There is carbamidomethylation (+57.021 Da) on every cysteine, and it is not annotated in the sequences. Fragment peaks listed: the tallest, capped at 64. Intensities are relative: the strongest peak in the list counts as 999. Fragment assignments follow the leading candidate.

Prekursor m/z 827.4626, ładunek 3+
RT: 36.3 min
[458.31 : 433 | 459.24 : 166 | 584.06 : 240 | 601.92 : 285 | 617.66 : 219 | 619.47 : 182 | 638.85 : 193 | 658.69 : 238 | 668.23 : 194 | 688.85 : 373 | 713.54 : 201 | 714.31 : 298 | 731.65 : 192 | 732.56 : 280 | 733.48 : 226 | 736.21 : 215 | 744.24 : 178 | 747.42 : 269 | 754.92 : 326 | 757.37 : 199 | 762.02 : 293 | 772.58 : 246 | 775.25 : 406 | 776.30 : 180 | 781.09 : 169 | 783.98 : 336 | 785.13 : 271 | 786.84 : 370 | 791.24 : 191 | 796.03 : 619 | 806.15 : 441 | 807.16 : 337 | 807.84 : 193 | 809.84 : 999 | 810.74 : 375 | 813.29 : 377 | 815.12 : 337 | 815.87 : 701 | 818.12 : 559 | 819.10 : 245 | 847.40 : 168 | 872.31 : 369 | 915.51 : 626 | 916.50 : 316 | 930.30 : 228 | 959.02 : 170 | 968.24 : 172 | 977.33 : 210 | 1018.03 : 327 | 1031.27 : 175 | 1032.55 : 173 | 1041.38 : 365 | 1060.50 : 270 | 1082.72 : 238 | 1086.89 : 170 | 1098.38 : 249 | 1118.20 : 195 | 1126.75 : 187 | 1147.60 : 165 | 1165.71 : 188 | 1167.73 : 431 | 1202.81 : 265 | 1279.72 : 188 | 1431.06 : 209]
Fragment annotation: 747.42 (y7+), 915.51 (y9+), 458.31 (y9++), 1202.81 (y12+), 601.92 (y12++), 658.69 (y13++), 872.31 (y17++), 1041.38 (y20++), 1098.38 (y21++), 732.56 (y21+++), 1165.71 (b11+), 1060.50 (b21++), 1167.73 (b23++), 1147.60 (b11-H2O+), 619.47 (y6+ or y18+++), 916.50 (y9+ isotope)
Interpretation: GIDNPKISLLNIGTEPAKGNSLTK (99%)
Mods: none
Formula: C108H186N30O36
Calculated mass: 2479.3646 Da
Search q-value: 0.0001
Taxon: Staphylococcus aureus
Measured neutral mass: 2479.366 Da

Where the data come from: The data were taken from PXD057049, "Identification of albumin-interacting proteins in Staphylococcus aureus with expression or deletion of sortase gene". The sample analysed here came from Staphylococcus aureus. Sample conditions: genotype: wild type; treatment: albumin bait; extract: albumin pull-down. The protein sample was treated with trypsin for digestion. Precursors were fragmented using CID; instrument: LTQ Orbitrap Elite. Fragments were measured at unit resolution, so match them within 0.5 m/z.